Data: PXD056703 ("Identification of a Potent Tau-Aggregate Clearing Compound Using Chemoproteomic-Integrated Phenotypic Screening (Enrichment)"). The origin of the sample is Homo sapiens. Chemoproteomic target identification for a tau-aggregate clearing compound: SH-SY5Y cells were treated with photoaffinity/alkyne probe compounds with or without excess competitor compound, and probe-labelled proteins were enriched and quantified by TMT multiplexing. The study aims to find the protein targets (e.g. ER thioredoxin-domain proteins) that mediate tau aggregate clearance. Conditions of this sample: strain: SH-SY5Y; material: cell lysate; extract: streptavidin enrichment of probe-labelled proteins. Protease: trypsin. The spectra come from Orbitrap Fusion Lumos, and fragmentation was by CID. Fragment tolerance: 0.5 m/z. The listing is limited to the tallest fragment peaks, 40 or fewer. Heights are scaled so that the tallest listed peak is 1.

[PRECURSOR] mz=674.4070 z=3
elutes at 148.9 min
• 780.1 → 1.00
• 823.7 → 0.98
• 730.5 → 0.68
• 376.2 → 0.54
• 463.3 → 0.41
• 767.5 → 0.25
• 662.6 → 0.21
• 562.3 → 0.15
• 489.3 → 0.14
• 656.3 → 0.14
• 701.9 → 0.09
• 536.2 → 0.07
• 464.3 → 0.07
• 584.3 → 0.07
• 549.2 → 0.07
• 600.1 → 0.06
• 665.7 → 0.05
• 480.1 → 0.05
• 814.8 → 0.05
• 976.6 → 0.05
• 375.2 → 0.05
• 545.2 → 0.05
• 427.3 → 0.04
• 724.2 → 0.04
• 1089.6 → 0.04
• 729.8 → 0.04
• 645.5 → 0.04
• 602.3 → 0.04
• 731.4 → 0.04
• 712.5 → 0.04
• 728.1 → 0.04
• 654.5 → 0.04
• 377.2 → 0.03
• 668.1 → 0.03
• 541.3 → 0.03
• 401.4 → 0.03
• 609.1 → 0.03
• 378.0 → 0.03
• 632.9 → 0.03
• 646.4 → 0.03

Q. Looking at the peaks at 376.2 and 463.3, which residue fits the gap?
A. That is a gap of 87.1, so it matches serine (S) (residue mass 87.0).

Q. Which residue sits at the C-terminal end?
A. Lysine (K).

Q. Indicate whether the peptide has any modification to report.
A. Yes (a TMT 6/10/11-plex tag on the N-terminus and a TMT 6/10/11-plex tag on K13).

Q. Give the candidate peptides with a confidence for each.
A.
#1 (tmt)-LQLQYTLQELVSK(tmt) [confident]

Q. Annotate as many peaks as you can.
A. 376.2 is y1, 463.3 is y2, 562.3 is y3, 584.3 is b3, 712.5 is b4, 976.6 is b6, 1089.6 is b7, 730.5 is b10++, 780.1 is b11++, 823.7 is b12++, 377.2 is y1 13C, 464.3 is y2 13C

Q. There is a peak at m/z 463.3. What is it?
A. The ion observed at m/z 463.3 is y2. It represents the last 2 residues (SK), charge 1+.

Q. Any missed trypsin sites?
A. No missed sites.